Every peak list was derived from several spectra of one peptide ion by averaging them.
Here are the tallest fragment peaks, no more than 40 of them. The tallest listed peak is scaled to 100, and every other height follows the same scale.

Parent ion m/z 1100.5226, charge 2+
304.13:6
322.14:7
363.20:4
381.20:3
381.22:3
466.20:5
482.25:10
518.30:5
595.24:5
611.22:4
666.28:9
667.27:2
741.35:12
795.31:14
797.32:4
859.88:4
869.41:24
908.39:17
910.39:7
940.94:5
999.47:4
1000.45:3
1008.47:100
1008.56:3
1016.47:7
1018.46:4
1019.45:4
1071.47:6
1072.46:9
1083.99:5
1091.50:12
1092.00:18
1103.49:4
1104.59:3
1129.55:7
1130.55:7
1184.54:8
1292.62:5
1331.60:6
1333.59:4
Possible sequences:
  SPHGSEAEIYLFGAC(+57.02)VTSFK [0.99]
PTMs: carbamidomethylation on C15
Calculated mass: 2199.0307 Da
Share of listed intensity explained: 82%
Stretches of unproven order: S1-P2, G4-S5, G13-A14, C15-V16, S18-K20
Fragment matches: 304.13 = b3-H2O; 322.14 = b3; 363.20 = y3-H2O; 466.20 = b5; 482.25 = y4; 595.24 = b6; 666.28 = b7; 741.35 = y6; 795.31 = b8; 859.88 = b16^2; 869.41 = y8; 908.39 = b9; 910.39 = b17^2; 1008.47 = y18^2; 1016.47 = y9; 1018.46 = b19-H2O^2; 1071.47 = b10; 1091.50 = precursor-H2O^2; 1092.00 = precursor-NH3^2; 1129.55 = y10; 1130.55 = y10 13C; 1184.54 = b11; 1292.62 = y11; 1331.60 = b12

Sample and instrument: Organism: Zea mays. Fragmentation technique: CID.